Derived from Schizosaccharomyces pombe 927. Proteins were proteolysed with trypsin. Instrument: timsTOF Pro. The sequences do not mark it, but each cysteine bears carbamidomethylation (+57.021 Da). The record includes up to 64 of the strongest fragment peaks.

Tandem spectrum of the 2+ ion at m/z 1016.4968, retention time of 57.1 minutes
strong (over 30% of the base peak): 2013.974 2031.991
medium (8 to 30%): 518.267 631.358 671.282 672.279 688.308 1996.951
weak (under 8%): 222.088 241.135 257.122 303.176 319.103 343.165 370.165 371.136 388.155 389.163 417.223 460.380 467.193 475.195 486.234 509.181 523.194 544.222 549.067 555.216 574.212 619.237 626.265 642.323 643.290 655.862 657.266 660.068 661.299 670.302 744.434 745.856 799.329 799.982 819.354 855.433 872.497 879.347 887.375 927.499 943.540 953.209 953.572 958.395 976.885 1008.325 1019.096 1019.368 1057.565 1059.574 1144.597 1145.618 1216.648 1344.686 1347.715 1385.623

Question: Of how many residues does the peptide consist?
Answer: 18 residues in total.

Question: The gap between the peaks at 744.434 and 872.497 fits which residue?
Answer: For a gap of 128.063, the match is glutamine (Q), with residue mass 128.059.

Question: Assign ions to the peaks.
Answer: 257.122 -> b(2) | 303.176 -> y(2) | 371.136 -> b(3)-17 | 417.223 -> y(3) | 475.195 -> b(4) | 518.267 -> y(4) | 631.358 -> y(5) | 670.302 -> b(6)-18 | 671.282 -> b(6)-17 | 688.308 -> b(6) | 744.434 -> y(6) | 799.329 -> b(7)-18 | 872.497 -> y(7) | 943.540 -> y(8) | 958.395 -> b(9)-17 | 1057.565 -> y(9) | 1144.597 -> y(10) | 1344.686 -> y(12) | 2031.991 -> p

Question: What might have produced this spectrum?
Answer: QQMSNVEASNAQLLTNQR - 0.99

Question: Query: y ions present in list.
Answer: y2, y3, y4, y5, y6, y7, y8, y9, y10 and y12.

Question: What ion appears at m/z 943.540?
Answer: At m/z 943.540 the ion is y(8), which denotes the last 8 residues (AQLLTNQR), charge 1+.

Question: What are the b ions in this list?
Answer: b2, b4 and b6.

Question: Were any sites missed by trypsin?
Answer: The peptide contains none.